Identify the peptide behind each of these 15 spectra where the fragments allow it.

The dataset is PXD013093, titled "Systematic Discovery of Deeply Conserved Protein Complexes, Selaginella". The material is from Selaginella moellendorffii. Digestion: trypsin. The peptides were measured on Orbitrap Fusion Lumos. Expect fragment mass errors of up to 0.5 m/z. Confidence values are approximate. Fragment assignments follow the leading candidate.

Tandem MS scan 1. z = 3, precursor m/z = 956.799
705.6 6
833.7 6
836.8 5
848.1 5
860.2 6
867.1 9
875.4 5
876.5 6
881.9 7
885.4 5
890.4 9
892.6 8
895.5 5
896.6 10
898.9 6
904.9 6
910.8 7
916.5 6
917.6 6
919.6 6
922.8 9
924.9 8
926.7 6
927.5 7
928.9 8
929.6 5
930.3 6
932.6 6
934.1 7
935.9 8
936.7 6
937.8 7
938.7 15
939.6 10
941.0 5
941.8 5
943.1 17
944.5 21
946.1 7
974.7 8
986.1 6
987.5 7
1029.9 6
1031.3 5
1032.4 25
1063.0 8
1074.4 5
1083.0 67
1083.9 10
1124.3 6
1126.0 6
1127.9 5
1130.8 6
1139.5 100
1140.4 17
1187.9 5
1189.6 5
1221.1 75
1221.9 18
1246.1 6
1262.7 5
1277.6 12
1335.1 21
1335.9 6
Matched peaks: y15²⁺ at 867.1 | y17²⁺ +AS at 946.1 | y20²⁺ +TDG at 1083.0 | y21²⁺ +L at 1139.5 | y22²⁺ +Y at 1221.1 | y23²⁺ +L at 1277.6 | y24²⁺ +D at 1335.1 | y24³⁺ at 890.4
Ranking: {"AEDLYLTDGASVAVHMM[+15.9949]MQLLISSEK": "30%", "AEDLYLTDGASVAVHMMM[+15.9949]QLLISSEK": "25%", "AEDLYLTDGASVAVHM[+15.9949]MMQLLISSEK": "20%", "other": "25%"}
Same sequence; the site is what is uncertain.

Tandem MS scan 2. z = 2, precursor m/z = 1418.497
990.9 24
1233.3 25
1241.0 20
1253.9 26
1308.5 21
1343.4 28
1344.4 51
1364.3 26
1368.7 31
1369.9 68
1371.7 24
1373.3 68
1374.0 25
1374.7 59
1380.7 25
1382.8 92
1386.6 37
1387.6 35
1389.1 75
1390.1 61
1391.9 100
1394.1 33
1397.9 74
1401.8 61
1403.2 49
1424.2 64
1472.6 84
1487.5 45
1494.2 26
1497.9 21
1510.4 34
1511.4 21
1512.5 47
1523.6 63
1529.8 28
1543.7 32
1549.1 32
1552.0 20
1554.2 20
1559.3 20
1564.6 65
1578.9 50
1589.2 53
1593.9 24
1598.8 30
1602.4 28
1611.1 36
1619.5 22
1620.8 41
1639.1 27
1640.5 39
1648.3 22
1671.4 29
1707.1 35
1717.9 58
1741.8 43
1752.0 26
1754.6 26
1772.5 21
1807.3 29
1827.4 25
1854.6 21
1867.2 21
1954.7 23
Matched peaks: no ion series assigned
Ranking: unknown

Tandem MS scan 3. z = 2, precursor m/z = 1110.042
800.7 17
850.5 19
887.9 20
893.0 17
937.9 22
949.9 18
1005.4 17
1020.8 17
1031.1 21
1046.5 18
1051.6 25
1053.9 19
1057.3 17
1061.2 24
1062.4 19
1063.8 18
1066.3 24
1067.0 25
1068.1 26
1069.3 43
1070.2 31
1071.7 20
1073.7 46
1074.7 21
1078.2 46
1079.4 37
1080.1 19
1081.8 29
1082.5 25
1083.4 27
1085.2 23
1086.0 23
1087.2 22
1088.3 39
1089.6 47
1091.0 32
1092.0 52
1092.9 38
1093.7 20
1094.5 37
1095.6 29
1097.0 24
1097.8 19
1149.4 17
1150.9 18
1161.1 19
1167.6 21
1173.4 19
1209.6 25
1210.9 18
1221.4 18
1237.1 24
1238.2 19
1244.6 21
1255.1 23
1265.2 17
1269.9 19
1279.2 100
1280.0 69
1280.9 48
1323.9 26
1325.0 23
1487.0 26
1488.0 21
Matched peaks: no ion series assigned
Ranking: no confident match

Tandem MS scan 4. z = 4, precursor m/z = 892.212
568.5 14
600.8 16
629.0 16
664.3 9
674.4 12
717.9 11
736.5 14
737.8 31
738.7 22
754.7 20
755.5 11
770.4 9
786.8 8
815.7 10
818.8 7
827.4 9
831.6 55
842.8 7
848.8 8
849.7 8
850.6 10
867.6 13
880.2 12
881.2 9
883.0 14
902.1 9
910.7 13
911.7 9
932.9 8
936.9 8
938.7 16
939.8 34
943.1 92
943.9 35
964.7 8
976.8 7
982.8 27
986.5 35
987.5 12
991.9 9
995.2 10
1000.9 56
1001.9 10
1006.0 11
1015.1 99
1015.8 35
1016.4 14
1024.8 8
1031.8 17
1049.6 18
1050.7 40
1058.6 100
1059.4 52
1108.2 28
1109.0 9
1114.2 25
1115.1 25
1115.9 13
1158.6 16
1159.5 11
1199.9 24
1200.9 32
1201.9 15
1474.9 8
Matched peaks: no ion series assigned
Ranking: none found

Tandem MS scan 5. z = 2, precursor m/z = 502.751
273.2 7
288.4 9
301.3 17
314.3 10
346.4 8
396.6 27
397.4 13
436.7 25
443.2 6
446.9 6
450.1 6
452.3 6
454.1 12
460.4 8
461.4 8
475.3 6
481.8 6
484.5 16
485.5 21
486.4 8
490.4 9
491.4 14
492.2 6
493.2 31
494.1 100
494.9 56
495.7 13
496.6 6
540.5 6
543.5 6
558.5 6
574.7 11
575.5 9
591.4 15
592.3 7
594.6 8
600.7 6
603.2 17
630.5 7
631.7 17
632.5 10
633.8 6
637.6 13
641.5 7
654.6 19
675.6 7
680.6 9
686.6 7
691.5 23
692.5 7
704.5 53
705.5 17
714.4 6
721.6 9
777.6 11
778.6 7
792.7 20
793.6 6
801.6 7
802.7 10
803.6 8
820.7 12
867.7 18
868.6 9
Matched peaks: y5 at 591.4 | y6 +L at 704.5 | b2 +HY at 301.3 | precursor-H2O²⁺ at 494.1 | y5 isotope at 592.3 | y6 isotope at 705.5
Ranking: {"HYLGPFDR": "45%", "other": "55%"}

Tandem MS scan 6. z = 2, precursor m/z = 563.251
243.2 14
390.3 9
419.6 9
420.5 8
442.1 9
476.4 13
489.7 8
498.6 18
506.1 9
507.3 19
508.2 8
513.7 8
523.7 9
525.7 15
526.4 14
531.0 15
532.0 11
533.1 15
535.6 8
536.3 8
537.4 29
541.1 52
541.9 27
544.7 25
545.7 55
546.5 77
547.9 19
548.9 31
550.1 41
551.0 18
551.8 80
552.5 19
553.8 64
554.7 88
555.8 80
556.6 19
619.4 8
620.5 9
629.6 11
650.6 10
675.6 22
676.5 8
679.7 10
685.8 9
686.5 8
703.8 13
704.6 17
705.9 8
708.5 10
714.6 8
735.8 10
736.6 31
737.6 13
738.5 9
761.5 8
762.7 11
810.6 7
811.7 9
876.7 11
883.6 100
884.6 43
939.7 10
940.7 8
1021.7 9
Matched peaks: y4 at 507.3 | y6 +ND at 736.6 | y7 +F at 883.6 | b2 +NQ at 243.2 | b3 +F at 390.3 | b5 +ND at 619.4 | precursor-H2O²⁺ at 554.7 | y4 isotope at 508.2 | y6 isotope at 737.6 | y7 isotope at 884.6
Ranking: {"NQFNDSSWK": "40%", "other": "60%"}

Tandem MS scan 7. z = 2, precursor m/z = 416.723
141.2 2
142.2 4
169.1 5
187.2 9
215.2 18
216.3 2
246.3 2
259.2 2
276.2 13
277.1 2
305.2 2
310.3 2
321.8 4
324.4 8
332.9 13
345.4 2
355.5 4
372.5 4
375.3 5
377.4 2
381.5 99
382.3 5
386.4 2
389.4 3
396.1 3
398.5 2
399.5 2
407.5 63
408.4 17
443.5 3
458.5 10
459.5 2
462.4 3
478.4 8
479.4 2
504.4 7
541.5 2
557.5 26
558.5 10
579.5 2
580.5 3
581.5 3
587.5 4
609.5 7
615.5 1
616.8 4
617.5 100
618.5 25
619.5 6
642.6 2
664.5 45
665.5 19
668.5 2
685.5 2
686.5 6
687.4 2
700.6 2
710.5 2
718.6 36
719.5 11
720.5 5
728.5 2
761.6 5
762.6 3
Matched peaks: y2 +VK at 246.3 | y3 +M at 377.4 | y4 +T at 478.4 | y5 +W at 664.5 | y5²⁺ at 332.9 | y6 +P at 761.6 | y6²⁺ at 381.5 | b2 +AP at 169.1 | b5 +WTM at 587.5 | b6 +V at 686.5 | a2 at 141.2 | precursor-H2O²⁺ at 407.5 | y4 isotope at 479.4 | y5 isotope at 665.5 | b6 isotope at 687.4 | y6 isotope at 762.6
Ranking: {"APWTMVK": "75%", "other": "25%"}

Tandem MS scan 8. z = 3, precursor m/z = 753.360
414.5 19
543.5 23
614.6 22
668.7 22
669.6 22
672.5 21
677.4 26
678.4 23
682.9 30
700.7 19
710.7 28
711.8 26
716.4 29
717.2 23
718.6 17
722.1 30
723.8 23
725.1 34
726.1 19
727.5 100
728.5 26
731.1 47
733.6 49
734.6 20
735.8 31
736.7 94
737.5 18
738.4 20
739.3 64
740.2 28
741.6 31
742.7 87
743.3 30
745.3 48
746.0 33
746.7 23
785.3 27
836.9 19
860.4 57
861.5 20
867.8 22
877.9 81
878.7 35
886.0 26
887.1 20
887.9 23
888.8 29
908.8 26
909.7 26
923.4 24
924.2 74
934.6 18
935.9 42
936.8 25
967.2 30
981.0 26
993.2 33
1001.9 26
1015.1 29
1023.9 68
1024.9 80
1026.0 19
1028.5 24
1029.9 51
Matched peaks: no ion series assigned
Ranking: unassigned

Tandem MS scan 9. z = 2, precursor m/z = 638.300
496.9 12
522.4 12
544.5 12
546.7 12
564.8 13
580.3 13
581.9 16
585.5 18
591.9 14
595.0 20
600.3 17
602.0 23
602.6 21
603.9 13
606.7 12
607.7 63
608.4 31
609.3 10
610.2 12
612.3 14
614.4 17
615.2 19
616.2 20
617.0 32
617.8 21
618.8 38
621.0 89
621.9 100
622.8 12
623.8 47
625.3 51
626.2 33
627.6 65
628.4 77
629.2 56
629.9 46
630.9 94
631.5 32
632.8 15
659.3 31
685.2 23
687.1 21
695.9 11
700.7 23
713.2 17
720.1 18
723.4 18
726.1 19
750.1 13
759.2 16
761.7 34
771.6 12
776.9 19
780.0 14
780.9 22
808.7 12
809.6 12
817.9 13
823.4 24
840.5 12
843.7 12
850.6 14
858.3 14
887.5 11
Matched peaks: no ion series assigned
Ranking: no reliable match

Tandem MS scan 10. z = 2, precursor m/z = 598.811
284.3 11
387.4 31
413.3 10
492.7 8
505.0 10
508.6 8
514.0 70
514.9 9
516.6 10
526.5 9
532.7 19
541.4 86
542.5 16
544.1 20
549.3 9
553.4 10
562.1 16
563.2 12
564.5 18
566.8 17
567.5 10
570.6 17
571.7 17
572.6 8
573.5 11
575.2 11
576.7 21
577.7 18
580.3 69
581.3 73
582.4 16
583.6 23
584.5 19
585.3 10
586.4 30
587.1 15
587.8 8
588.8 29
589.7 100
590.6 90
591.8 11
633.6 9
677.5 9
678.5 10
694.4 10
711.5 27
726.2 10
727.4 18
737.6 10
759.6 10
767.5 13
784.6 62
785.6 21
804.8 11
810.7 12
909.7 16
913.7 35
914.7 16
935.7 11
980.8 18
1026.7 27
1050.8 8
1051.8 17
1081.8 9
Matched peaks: y6 at 564.5 | y7 +Y at 727.4 | y8 +G at 784.6 | y9 +E at 913.7 | y10 +L at 1026.7 | y10²⁺ at 514.0 | b3 +AVL at 284.3 | b4 +E at 413.3 | b6 +GY at 633.6 | b11 at 1050.8 | precursor-H2O²⁺ at 589.7 | y8 isotope at 785.6 | y9 isotope at 914.7
Ranking: {"AVLEGYSTTGAK": "85%", "other": "15%"}
Chemical formula: C52H85N13O19
Intensity explained: 29%

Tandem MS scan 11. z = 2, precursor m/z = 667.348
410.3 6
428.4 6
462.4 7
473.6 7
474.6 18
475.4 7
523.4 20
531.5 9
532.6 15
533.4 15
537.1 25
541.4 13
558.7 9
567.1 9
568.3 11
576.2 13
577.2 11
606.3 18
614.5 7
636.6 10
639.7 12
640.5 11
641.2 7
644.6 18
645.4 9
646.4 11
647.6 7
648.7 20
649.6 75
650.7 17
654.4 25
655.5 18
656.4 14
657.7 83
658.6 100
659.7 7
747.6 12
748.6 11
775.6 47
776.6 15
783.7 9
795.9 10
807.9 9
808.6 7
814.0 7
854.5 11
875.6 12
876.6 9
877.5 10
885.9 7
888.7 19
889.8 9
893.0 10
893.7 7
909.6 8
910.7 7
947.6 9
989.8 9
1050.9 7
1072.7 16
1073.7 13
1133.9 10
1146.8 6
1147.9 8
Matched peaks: y4 at 462.4 | y5 +A at 533.4 | y7 +IE at 775.6 | y8 +I at 888.7 | y9 +T at 989.8 | y11 +SG at 1133.9 | b11 at 1072.7 | b5-H2O at 428.4 | b6-H2O at 541.4 | b7-H2O at 654.4 | b9-H2O at 854.5 | precursor-H2O²⁺ at 658.6 | y7 isotope at 776.6 | y8 isotope at 889.8 | b11 isotope at 1073.7
Ranking: {"EASGTIIEASLDK": "90%"}
Chemical formula: C56H96N14O23
Intensity explained: 32%

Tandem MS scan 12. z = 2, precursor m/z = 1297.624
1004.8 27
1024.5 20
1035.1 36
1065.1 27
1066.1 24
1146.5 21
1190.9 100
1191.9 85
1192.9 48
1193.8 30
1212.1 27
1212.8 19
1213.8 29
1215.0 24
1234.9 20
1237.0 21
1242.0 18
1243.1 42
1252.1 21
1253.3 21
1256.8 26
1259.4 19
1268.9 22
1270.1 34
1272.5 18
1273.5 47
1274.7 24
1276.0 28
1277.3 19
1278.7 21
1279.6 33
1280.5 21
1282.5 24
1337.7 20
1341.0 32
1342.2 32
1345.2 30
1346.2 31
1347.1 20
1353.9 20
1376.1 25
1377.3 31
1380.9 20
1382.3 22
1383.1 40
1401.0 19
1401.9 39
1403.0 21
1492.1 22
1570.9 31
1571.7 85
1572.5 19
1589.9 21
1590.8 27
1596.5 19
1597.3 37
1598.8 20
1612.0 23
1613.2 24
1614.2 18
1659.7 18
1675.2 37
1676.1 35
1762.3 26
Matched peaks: no ion series assigned
Ranking: unidentified

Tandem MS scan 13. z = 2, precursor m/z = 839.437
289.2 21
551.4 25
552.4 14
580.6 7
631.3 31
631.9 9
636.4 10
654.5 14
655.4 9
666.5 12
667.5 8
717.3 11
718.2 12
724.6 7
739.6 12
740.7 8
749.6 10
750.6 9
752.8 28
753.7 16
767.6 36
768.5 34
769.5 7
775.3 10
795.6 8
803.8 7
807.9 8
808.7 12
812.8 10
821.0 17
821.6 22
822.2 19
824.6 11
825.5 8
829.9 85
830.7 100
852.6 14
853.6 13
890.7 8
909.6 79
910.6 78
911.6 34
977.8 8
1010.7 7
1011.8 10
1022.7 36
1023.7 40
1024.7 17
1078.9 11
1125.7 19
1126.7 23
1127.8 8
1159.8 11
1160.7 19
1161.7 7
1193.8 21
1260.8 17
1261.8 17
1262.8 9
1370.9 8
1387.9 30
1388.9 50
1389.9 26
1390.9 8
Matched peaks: y9 at 890.7 | y12 +DTS at 1193.8 | y14²⁺ +LK at 718.2 | precursor-H2O²⁺ at 830.7
Ranking: {"ENLKDTSGSTGNITLK": "70%", "other": "30%"}

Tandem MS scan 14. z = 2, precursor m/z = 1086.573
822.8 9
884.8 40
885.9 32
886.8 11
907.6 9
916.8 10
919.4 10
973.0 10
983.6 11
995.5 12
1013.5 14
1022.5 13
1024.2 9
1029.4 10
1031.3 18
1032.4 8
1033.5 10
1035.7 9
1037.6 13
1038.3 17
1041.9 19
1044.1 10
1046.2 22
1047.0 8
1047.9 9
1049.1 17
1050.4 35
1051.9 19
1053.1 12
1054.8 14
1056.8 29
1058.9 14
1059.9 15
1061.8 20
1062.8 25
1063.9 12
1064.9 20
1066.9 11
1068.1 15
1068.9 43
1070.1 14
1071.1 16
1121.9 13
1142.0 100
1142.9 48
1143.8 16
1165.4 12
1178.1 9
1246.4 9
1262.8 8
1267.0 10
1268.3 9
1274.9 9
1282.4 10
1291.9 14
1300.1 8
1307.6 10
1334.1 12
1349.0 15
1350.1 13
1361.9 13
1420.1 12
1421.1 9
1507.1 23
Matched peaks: y10 at 1121.9 | y12 +GL at 1291.9 | y13 +G at 1349.0 | y14 +A at 1420.1 | y15 +S at 1507.1 | y16²⁺ +H at 822.8 | y18²⁺ +ST at 916.8 | b11 at 1051.9 | y13 isotope at 1350.1 | y14 isotope at 1421.1
Ranking: {"INISTHSAGGLTENDFILAAK": "70%", "other": "30%"}

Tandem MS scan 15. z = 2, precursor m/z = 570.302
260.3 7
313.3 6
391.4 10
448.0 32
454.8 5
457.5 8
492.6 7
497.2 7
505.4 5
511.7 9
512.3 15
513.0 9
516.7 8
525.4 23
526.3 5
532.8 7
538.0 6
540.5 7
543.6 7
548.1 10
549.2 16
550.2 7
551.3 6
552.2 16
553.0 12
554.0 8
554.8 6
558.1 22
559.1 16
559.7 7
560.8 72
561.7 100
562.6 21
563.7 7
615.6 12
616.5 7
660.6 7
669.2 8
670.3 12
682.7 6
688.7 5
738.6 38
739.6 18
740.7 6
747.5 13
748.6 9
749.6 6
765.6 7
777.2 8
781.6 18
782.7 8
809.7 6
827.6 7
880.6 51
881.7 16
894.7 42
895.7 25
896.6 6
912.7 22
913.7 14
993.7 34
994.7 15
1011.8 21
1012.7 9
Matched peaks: y2 +IK at 260.3 | y8 at 912.7 | y9 +V at 1011.8 | b8 at 880.6 | b9 +I at 993.7 | y8-H2O²⁺ at 448.0 | b7-H2O or y7-H2O at 747.5 | precursor-H2O²⁺ at 561.7 | b8 isotope at 881.7 | y8 isotope at 913.7 | b9 isotope at 994.7 | y9 isotope at 1012.7
Ranking: {"KVFSESSDIK": "55%", "other": "45%"}